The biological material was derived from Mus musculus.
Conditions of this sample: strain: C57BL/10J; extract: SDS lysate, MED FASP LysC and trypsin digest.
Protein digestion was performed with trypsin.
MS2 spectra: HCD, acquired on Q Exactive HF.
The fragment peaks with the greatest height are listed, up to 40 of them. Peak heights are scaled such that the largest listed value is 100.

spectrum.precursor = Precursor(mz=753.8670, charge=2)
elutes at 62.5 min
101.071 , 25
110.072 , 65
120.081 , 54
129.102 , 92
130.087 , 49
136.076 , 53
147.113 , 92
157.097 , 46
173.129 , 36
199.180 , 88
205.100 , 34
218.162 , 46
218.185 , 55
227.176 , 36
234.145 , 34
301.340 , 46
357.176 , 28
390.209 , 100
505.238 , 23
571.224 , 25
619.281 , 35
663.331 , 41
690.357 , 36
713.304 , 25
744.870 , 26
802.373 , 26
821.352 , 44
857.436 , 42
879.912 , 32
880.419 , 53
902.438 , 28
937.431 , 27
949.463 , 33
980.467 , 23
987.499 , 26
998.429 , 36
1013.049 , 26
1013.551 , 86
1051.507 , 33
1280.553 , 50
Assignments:
- y1 +K, 147.11
- y2 +S, 234.15
- y11, 1280.55
- b2 +LL, 227.18
- b8, 902.44
- y1-H2O, 129.10
- y1-NH3, 130.09
- a2, 199.18
- parent-H2O++, 744.87
- imm(Q), 101.07
- imm(H), 110.07
- imm(F), 120.08
Suggested sequence: LLDCLQESHSFSK
Confidence: 90%
Matched intensity: 36%
Bonds covered: 4 of 12
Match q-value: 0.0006
From protein: Brefeldin A-inhibited guanine nucleotide-exchange protein 2 (Arfgef2, A2A5R2)
Location: 1621-1633
Organism: Mus musculus
Observed mass: 1505.719 Da